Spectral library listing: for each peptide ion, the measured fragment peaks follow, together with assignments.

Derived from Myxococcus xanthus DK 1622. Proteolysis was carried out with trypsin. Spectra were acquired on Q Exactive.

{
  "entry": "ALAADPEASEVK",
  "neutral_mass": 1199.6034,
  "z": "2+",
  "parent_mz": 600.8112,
  "m_z": [84.045,84.081,86.097,101.071,102.055,110.072,115.087,120.081,129.066,129.102,130.086,141.102,143.082,147.076,147.113,157.134,158.092,169.097,175.119,185.128,187.071,187.144,199.180,201.123,211.144,212.103,215.139,216.080,217.136,227.103,227.175,228.134,240.097,242.149,245.132,246.144,246.181,248.160,256.165,258.108,272.171,274.187,298.139,325.186,327.206,331.158,353.182,355.234,371.194,373.133,380.198,415.204,462.255,514.210,533.294,613.282,661.309,732.349,759.387,829.397,874.416,942.482,945.452,1016.491],
  "int": [95,118,935,183,124,106,102,77,125,212,86,90,121,181,126,1000,72,124,363,867,34,100,101,76,36,82,37,82,35,43,43,95,379,103,36,39,107,35,342,516,43,88,78,84,37,167,102,291,79,44,122,39,75,41,100,41,178,37,617,663,206,80,139,296],
  "annotation": ["imm(E-H2O)","imm(K-NH3)","imm(L/I)","","imm(E)","","internal AA-CO","","","y1-H2O","y1-NH3","","internal AA","","y1","a2","","","","b2","internal AD","","","","","","","","","internal PE","","","","","","","y2","","b3","","","","internal PEA","","b4","","","","y7-H2O^2","","y7^2","","y4","","y5","internal PEASEV","","","y7","","y8","","y9","y10"]
}
Conf.: 99%

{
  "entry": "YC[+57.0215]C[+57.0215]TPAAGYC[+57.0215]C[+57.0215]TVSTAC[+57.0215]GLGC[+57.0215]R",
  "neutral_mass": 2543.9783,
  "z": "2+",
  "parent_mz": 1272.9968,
  "m_z": [175.119,181.097,234.090,240.134,262.085,276.167,296.107,297.155,302.114,307.075,321.069,324.101,331.107,335.149,359.100,392.170,393.122,422.116,432.226,460.218,476.160,477.146,484.133,494.170,505.255,520.187,521.183,562.277,567.168,585.180,620.249,650.326,651.314,715.289,722.307,780.276,793.345,824.301,863.319,881.330,894.390,980.399,980.910,981.420,1080.491,1181.539,1341.572,1501.602,1525.703,1664.667,1665.647,1721.689,1783.796,1792.723,1794.703,1838.805,1839.807,1840.809,1863.767,1943.788,1960.820,1962.766,2061.852,2221.889],
  "int": [112,271,52,93,69,105,86,42,101,106,76,580,66,46,49,295,255,97,78,62,96,44,171,311,58,44,38,200,42,67,52,47,72,69,229,41,223,78,39,60,200,49,319,821,167,178,214,441,59,217,119,933,46,417,79,42,80,130,137,40,1000,219,97,53],
  "annotation": ["y1","","internal C[+57.0215]T-CO","internal PAA","internal C[+57.0215]T","","a2","internal PAAG","","","internal C[+57.0215]C[+57.0215]","b2","","y2","","y3","","internal C[+57.0215]C[+57.0215]T","","internal PAAGY","","","b3","","y4","","internal C[+57.0215]C[+57.0215]TV","y5","b4-H2O","b4","internal PAAGYC[+57.0215]","","","","y6","","y7","b7","b8-H2O","b8","y8","","y18^2","y9","y10","y11","y12","y13","","y14","","y15","","y16","","","","","y17","y18-NH3","y18","","y19","y20"]
}
Conf.: 99%

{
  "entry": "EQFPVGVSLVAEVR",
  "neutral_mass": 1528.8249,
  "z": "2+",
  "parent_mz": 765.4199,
  "m_z": [116.071,120.081,129.066,129.102,136.075,147.076,169.134,175.119,195.076,197.128,212.103,217.134,222.087,223.071,230.113,240.098,241.082,245.128,254.150,258.108,274.187,316.202,325.223,342.145,344.196,353.218,359.171,387.166,388.161,401.180,401.221,403.230,405.177,440.250,456.226,457.238,472.294,474.267,482.262,484.221,500.286,535.328,553.334,555.292,563.335,573.336,583.287,614.346,636.869,640.312,652.398,686.419,773.451,852.481,872.519,929.541,1028.609,1107.649,1125.662,1272.730],
  "int": [15,390,159,19,13,108,341,87,13,120,58,40,13,35,29,469,92,66,108,589,153,28,80,13,33,71,42,143,22,15,17,32,93,18,13,11,14,89,13,31,21,10,11,27,186,79,25,12,141,20,10,68,386,13,107,601,166,23,1000,175],
  "annotation": ["","imm(F)","","","","","internal PV-CO","y1","","internal PV","","internal FP-CO","","","a2","b2-H2O","b2-NH3","internal FP","internal PVG","b2","y2","","","","internal FPV","internal PVGV","","b3-H2O","","","internal FPVG","y3","b3","internal PVGVS","","y4-NH3","","y4","","b4-H2O","","","internal PVGVSL","","y11^2","y5","b5-H2O","","y12^2","b6-H2O","","y6","y7","","y8","y9","y10","y11-H2O","y11","y12"]
}
Conf.: 99%